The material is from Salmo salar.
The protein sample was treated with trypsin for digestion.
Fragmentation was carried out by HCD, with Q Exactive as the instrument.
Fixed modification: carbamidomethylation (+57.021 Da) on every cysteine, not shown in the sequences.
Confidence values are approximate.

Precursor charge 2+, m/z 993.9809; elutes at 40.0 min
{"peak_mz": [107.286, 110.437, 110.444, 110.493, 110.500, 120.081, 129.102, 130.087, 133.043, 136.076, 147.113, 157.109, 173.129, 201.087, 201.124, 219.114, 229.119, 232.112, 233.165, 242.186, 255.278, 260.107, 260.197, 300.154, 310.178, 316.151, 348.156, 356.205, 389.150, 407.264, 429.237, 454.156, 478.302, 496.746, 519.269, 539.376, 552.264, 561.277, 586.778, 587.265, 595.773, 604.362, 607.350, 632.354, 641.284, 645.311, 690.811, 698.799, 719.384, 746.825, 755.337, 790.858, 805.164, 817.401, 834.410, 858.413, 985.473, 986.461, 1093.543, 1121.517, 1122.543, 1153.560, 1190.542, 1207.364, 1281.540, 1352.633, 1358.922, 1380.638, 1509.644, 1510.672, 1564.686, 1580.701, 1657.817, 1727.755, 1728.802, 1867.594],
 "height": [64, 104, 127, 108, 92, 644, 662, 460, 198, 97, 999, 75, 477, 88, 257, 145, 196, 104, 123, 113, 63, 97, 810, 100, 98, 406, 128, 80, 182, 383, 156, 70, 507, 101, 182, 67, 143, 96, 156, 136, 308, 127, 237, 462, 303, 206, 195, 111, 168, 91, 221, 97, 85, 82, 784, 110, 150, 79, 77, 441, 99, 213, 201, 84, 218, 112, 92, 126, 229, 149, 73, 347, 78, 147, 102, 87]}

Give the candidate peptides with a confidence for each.
RAQYISDGTECVEAFLK (99%)

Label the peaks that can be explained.
120.081 is immonium F | 129.102 is y1-H2O | 130.087 is y1-NH3 | 133.043 is immonium C(cam) | 136.076 is immonium Y | 147.113 is y1 | 173.129 is int(IS-CO) | 201.087 is int(EA) | 201.124 is int(IS) | 219.114 is int(AF) | 229.119 is int(VE) | 232.112 is int(CV-CO) | 242.186 is y2-H2O | 260.107 is int(CV) | 260.197 is y2 | 300.154 is int(VEA) | 316.151 is int(ISD) | 348.156 is int(EAF) | 356.205 is b3 | 389.150 is int(ECV) | 407.264 is y3 | 478.302 is y4 | 496.746 is b9(2+) | 519.269 is b4 | 552.264 is b10-H2O(2+) | 607.350 is y5 | 632.354 is b5 | 641.284 is b11(2+) | 690.811 is b12(2+) | 719.384 is b6 | 746.825 is b13-NH3(2+) | 755.337 is b13(2+) | 790.858 is b14(2+) | 834.410 is b7 | 985.473 is prec-NH3(2+) | 1121.517 is b10 | 1153.560 is y10 | 1281.540 is b11 | 1352.633 is a12 | 1380.638 is b12 | 1509.644 is b13 | 1580.701 is b14 | 1727.755 is b15

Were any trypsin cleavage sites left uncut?
The count is 1, after R1.

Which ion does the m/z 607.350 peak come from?
What appears at m/z 607.350 is y5, namely the last 5 residues (EAFLK), charge 1+.

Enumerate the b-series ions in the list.
b3, b4, b5, b6, b7, b9, b10, b11, b12, b13, b14 and b15.

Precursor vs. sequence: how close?
Against the calculated m/z of 993.9831, the error is -2.2 ppm.